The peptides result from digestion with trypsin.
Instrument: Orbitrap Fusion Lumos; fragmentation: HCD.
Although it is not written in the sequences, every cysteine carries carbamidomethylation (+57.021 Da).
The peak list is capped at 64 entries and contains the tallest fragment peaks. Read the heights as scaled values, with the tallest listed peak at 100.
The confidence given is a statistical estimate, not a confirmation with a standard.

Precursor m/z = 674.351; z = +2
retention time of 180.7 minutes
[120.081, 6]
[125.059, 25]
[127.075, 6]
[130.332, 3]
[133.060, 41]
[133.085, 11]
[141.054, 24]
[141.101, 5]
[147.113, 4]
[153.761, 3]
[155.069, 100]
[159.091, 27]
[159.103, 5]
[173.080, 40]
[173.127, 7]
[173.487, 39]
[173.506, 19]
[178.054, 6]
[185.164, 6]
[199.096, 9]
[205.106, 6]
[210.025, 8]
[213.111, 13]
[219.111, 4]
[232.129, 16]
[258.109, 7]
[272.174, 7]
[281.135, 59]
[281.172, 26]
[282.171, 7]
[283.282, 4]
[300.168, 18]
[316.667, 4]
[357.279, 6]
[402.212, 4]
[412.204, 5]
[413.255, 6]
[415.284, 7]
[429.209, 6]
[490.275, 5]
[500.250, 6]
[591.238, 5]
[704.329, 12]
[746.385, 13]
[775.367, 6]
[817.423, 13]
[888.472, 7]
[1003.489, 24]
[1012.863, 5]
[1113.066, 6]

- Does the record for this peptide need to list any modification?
  No, nothing to report.

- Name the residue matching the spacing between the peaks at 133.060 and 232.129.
  The residue mass of valine (V) is 99.068, which matches the gap of 99.069.

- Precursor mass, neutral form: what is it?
  1346.687 Da. Working: subtract the proton mass 1.00728 from the m/z, then multiply by 2.

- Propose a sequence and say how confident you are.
  IWLEGFAADLVN
Match confidence: 0.99
Other possibilities: none in contention

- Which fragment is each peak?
  133.06	y1
232.13	y2
300.17	b2
413.26	b3
746.39	b6
817.42	b7
888.47	b8
1003.49	b9
272.17	a2
258.11	int(AAD)
429.21	int(WLE)
120.08	Imm-F
159.09	Imm-W

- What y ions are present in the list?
  y1 and y2.

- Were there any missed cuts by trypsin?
  None.

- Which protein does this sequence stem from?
  Interferon-inducible GTPase 1 (Iigp1, Q9QZ85), residues 282 to 293.

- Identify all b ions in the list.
  b2, b3, b6, b7, b8 and b9.